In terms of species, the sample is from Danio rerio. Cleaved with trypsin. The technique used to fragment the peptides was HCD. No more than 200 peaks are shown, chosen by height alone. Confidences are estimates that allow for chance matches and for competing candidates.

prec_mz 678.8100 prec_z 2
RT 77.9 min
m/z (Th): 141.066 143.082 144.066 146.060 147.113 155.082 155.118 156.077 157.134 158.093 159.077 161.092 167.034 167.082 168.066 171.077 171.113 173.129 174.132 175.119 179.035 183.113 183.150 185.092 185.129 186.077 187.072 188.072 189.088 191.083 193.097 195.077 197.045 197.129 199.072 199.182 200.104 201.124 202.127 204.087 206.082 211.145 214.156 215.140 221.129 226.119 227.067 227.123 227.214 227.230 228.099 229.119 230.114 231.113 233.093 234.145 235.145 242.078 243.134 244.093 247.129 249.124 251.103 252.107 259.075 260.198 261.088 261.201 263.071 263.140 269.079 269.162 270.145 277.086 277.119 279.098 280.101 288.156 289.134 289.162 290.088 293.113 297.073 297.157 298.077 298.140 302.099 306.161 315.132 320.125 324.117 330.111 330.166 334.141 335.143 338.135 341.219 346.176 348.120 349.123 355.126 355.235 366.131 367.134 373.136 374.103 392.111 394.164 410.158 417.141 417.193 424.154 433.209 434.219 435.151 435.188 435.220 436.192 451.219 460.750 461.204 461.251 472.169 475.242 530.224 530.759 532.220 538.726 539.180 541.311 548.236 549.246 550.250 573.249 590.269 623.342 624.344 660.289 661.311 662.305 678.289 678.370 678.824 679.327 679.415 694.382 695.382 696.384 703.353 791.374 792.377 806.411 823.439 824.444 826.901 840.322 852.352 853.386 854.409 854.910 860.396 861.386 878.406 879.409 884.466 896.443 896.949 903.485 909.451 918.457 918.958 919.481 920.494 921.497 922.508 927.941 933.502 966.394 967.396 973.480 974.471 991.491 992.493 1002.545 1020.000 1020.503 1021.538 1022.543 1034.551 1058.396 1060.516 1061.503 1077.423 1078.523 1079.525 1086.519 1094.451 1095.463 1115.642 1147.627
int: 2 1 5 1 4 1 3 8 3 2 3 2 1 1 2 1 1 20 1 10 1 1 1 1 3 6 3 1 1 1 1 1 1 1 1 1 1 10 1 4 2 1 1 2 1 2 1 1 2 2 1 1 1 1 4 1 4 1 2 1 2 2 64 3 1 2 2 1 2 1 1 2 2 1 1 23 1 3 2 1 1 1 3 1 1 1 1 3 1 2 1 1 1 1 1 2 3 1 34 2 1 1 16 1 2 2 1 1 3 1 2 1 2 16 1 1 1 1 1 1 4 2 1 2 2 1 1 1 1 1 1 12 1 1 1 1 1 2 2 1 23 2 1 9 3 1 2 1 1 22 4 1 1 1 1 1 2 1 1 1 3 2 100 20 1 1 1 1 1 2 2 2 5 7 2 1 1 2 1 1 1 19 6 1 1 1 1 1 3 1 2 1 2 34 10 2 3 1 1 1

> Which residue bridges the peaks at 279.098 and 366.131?
The distance between the peaks is 87.033, which fits the residue mass of serine (S), 87.032.

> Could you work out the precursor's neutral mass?
The m/z less the proton mass (1.00728), all multiplied by 2, is 1355.605 Da.

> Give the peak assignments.
ion	m/z
y1-17	158.093
int SI-28	173.129
int SI-28 isotope	174.132
y1	175.119
int SI-18	183.113
int SI	201.124
int SI isotope	202.127
int LE-28	215.140
int LE	243.134
int DQ	244.093
a2	251.103
a2 isotope	252.107
b2-18	261.088
int SIS-18	270.145
b2	279.098
b2 isotope	280.101
int SIS	288.156
y2-17	289.134
int SIS isotope	289.162
y2	306.161
int SLE	330.166
a3	338.135
b3-18	348.120
b3-18 isotope	349.123
int EDQ-18	355.126
b3	366.131
b3 isotope	367.134
int EDQ	373.136
y3-17	417.193
y3	434.219
y3 isotope	435.220
int YSIS	451.219
b4-18	461.204
y9-18^2+	530.759
y4-17	532.220
b5-18	548.236
y4	549.246
y4 isotope	550.250
y6	791.374
y6 isotope	792.377
y7-18	860.396
y7-17	861.386
y7	878.406
y7 isotope	879.409
y8-18	973.480
y8-17	974.471
y8	991.491
y8 isotope	992.493
y9-18	1060.516
y9-17	1061.503
y9	1078.523
y9 isotope	1079.525

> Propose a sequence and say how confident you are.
{"DYSISLEDQMR": 0.99}

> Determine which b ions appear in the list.
b2 and b3.

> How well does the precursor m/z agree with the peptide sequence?
Against the calculated m/z of 678.8086, the error is +2.0 ppm.

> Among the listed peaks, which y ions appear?
y1, y2, y3, y4, y6, y7, y8 and y9.